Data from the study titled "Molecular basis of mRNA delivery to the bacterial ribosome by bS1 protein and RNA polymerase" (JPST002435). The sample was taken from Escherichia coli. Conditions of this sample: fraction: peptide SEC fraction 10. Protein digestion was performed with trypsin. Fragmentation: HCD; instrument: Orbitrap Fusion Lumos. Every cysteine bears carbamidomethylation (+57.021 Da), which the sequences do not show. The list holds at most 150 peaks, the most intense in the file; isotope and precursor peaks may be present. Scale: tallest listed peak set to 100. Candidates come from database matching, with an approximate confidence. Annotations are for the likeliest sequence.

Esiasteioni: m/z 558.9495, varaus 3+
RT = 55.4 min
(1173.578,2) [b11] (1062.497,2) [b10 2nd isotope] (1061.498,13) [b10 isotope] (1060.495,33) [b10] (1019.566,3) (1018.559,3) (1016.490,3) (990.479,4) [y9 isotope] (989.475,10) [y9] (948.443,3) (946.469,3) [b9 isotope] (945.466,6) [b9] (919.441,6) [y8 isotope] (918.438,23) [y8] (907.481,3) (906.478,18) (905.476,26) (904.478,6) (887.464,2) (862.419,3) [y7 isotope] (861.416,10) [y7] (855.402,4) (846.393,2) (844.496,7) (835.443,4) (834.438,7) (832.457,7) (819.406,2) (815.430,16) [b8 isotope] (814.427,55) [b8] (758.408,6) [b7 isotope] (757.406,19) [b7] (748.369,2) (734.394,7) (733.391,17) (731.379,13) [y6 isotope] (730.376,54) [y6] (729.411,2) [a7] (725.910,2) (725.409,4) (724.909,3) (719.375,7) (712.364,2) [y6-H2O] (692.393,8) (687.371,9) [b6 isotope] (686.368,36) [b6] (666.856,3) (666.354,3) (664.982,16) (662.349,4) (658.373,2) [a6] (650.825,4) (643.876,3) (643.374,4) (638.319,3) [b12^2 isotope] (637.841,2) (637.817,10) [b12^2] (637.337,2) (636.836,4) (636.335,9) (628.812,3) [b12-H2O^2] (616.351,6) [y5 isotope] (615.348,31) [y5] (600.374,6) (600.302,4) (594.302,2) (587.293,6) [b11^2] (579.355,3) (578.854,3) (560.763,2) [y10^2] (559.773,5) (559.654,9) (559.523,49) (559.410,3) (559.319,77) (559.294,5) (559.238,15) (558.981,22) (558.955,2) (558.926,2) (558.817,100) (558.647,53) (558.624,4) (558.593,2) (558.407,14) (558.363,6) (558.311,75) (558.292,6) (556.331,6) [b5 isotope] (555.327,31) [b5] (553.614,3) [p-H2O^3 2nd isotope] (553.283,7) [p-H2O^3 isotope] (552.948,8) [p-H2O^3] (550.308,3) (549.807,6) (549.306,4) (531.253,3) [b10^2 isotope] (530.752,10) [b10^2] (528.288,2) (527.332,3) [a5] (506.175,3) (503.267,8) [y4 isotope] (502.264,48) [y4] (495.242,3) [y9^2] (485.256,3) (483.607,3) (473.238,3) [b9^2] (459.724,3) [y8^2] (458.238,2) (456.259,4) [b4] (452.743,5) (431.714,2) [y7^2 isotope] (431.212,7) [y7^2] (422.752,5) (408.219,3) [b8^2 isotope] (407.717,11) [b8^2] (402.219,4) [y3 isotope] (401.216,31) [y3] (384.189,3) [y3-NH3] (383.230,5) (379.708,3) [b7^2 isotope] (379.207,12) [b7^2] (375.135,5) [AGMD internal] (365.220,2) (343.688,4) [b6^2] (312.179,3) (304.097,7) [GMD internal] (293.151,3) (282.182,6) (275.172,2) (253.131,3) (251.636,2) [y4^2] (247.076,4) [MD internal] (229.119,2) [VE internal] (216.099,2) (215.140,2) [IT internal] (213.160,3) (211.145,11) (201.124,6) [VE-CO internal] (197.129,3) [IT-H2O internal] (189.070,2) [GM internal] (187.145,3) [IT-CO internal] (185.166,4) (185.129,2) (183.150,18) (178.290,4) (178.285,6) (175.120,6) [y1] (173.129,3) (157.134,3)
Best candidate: RVEAVMAGMDITPER
Confidence in the match: high, 99%
Mods: none | Formula: C69H119N21O23S2 | Theoretical neutral mass: 1673.8229 Da | Precursor mass error: +2.2 ppm | Intensity explained: 45% | Bond coverage: 10 of 14 | Protein: Putative ABC transporter arginine-binding protein 2 (artI, P30859) | Location: 80-94 | Neutral mass: 1673.827 Da
Probable second peptide in the scan: KGQIEYIPFPDKLK, 3+, precursor 559.32. Ions: 600.37 is y5, 719.38 is b6, 832.46 is b7, 844.50 is y7